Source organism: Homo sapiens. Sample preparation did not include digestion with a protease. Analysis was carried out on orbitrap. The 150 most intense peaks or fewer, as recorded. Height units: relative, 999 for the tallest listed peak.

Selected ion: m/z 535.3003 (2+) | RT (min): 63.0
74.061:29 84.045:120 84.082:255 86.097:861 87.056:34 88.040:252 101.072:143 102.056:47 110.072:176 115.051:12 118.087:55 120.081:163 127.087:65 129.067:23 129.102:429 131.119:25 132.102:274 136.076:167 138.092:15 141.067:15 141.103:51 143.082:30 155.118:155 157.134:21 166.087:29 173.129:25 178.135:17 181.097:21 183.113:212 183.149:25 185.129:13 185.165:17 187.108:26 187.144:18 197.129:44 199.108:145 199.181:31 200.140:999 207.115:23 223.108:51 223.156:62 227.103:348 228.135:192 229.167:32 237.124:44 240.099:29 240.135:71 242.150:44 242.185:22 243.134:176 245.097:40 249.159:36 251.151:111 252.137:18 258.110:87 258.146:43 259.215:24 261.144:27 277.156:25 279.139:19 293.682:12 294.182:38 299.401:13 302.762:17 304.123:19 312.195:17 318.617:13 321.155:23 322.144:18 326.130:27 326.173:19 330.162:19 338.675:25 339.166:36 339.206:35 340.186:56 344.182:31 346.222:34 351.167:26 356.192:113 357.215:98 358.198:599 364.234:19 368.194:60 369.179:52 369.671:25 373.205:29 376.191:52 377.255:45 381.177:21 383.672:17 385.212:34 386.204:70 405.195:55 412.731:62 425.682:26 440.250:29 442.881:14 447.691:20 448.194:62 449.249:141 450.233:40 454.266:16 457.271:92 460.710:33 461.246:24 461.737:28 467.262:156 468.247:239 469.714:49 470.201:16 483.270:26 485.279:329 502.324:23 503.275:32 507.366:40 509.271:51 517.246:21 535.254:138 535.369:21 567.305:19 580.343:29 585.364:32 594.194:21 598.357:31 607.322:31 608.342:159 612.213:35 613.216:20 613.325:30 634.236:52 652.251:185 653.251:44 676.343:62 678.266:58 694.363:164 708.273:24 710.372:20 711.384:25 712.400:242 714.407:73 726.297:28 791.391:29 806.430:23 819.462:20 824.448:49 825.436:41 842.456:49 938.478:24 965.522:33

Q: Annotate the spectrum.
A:
- y1, 132.102
- y2, 261.144
- y3, 358.198
- y4, 457.271
- y5, 585.364
- y6, 714.407
- y7, 842.456
- b2, 228.135
- b3, 356.192
- b5, 613.325
- b6, 712.400
- b8, 938.478
- y2-H2O, 243.134
- y3-H2O, 340.186
- y7-H2O, 824.448
- y7-NH3, 825.436
- y7-H2O 2+, 412.731
- b3-NH3, 339.166
- b8-NH3 2+, 461.246
- a1, 87.056
- a2, 200.140
- internal VPE, 326.173
- internal EKV-H2O, 339.206
- internal EKV, 357.215
- internal QEK-H2O, 368.194
- internal QEK, 386.204
- internal EKVP, 454.266
- imm E-H2O, 84.045
- imm K-NH3, 84.082
- imm L/I, 86.097
- imm Q, 101.072
- imm E, 102.056

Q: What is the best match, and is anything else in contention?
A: NLQEKVPEL
Match confidence: 0.99

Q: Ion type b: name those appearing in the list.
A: b2, b3, b5, b6 and b8.

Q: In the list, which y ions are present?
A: y1, y2, y3, y4, y5, y6 and y7.

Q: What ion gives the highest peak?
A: m/z: 200.140 | Ion: a2 | Description: the first 2 residues (NL), charge 1+, minus CO